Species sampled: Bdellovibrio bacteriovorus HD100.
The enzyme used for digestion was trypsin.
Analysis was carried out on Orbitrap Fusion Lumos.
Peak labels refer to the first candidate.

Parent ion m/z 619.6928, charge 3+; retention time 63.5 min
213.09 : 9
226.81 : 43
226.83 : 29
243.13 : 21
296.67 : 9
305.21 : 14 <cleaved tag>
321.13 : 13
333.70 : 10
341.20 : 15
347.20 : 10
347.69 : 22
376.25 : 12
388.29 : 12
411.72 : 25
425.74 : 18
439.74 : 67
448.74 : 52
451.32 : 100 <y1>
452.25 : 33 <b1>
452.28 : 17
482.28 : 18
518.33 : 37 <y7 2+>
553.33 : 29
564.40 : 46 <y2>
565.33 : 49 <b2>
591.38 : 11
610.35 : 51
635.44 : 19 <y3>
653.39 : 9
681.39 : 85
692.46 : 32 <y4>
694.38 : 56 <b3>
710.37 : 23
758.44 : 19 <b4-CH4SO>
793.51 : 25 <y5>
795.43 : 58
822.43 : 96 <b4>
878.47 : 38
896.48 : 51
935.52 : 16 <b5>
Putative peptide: [+304.2071]-M[+15.9949]IEQIETGAIK[+304.2071] [99%]
Calculated monoisotopic mass: 1856.0574 Da | Mass error: -0.5 ppm | Species: Bdellovibrio bacteriovorus | Neutral mass: 1856.057 Da | Residues the ladder does not order: none